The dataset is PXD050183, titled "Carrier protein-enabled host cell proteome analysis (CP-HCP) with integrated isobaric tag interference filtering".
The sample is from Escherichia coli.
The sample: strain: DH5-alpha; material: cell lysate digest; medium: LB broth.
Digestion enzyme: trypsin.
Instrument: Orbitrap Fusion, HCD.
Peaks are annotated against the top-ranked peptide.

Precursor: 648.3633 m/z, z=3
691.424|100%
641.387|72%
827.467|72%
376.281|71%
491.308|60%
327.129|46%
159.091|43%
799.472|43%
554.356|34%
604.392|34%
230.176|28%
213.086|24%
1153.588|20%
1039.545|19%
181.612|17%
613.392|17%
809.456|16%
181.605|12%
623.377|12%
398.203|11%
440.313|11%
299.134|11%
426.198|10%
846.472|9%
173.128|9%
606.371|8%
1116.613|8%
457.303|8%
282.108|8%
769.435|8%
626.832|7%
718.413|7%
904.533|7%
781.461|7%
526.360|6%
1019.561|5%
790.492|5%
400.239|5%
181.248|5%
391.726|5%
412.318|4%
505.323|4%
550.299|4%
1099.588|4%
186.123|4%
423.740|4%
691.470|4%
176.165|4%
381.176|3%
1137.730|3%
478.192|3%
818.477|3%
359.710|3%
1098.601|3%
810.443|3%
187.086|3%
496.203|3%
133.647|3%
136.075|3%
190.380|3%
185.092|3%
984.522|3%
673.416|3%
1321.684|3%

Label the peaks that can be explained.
[(376.281, "y1 +K[+229.1629]"), (491.308, "y2 +D"), (604.392, "y3 +L"), (691.424, "y4 +S"), (790.492, "y5 +V"), (904.533, "y6 +N"), (1019.561, "y7 +D"), (1116.613, "y8 +P"), (440.313, "b2 +[+229.1629]-PL"), (554.356, "b3 +N"), (641.387, "b4 +S"), (827.467, "b5 +W"), (1039.545, "b7 +PD"), (1153.588, "b8 +N"), (673.416, "y4-H2O"), (1098.601, "y8-H2O"), (1099.588, "y8-NH3"), (550.299, "y8-NH3++"), (623.377, "b4-H2O"), (809.456, "b5-H2O"), (810.443, "b5-NH3"), (1321.684, "b10-H2O"), (412.318, "a2"), (526.360, "a3"), (613.392, "a4"), (799.472, "a5"), (185.092, "int PD-CO"), (213.086, "int PD"), (327.129, "int PDN"), (426.198, "int PDNV"), (159.091, "Imm-W")]

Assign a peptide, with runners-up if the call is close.
[+229.1629]-PLNSWPDNVSLDK[+229.1629], almost certain, 99%

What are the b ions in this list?
b2, b3, b4, b5, b7 and b8.

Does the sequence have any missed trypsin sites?
Count: 0.

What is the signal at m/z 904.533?
m/z: 904.533 | Ion: y6 | Description: the last 6 residues (NVSLDK), charge 1+

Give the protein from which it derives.
Catalase-peroxidase 1 (katG1, Q7A978), residues 129 to 141.